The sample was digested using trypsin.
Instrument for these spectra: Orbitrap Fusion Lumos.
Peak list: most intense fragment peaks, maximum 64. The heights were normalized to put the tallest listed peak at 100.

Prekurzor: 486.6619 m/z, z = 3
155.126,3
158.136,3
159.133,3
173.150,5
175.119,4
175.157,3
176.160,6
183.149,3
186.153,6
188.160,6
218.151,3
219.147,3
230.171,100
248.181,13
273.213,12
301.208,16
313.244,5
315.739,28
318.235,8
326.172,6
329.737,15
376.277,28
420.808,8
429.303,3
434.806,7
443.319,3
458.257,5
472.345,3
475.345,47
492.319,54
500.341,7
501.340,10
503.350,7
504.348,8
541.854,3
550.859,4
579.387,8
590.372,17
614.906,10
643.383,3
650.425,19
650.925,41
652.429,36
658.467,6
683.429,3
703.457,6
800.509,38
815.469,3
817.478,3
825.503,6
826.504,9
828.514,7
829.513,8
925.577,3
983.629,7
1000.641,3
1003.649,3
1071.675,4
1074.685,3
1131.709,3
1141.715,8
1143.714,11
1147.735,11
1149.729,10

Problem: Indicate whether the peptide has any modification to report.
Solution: Yes, the peptide has a TMT 6/10/11-plex tag on the N-terminus, a TMT 6/10/11-plex tag on K2 and a TMT 6/10/11-plex tag on K7.

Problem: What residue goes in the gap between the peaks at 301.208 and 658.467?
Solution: The match is lysine (K) with a TMT 6/10/11-plex tag: gap 357.259, residue mass 357.258.

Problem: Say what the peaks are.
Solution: y1 376.277; y2 475.345; y3 590.372; y4 703.457; y5 800.509; y6(2+) 579.387; b1 301.208; b2 658.467; b2(2+) 329.737; b4(2+) 434.806; b5 983.629; b5(2+) 492.319; b6(2+) 541.854; a1 273.213; PLD internal 326.172; K(+229.16)PLD internal 683.429; whole tag 230.171

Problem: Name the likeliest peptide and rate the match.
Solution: (+229.16)-AK(+229.16)PLDVK(+229.16)
Match confidence: 0.99
Lower-ranked matches: none

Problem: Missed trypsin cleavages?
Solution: It has none.

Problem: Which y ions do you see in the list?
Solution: y1, y2, y3, y4, y5 and y6.

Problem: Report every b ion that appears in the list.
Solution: b1, b2, b4, b5 and b6.

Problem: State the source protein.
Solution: Neurofilament heavy polypeptide (Nefh, P19246), residues 827 to 833.